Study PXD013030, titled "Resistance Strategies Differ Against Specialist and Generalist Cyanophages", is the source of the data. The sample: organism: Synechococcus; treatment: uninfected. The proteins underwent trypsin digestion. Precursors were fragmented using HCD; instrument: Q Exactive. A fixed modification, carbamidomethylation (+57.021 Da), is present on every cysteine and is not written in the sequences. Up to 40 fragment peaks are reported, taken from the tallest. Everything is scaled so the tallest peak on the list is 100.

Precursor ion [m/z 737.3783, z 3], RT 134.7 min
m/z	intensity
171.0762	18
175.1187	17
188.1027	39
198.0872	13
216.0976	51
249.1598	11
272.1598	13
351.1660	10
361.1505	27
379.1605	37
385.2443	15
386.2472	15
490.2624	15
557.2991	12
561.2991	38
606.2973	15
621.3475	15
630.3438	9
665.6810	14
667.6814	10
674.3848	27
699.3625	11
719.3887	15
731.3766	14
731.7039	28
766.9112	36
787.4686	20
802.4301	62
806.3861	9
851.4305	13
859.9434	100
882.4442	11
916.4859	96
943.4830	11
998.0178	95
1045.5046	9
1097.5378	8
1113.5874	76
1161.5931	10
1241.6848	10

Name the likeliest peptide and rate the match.
#1 NTYIDAGPHKPNDLIASVER | almost certain

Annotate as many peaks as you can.
y1 175.1187, y4 490.2624, y5 561.2991, y6 674.3848, y7 787.4686, y10 1113.5874, y10^2 557.2991, y11 1241.6848, y11^2 621.3475, y14^2 766.9112, y15^2 802.4301, y16^2 859.9434, y17^2 916.4859, y18^2 998.0178, y18^3 665.6810, y19^3 699.3625, b2 216.0976, b3 379.1605, b10 1097.5378, y16-17^2 851.4305, b2-18 198.0872, b3-18 361.1505, a2 188.1027, a3 351.1660, precursor-18^3 731.3766, precursor-17^3 731.7039, internal IAS 272.1598, internal LIAS 385.2443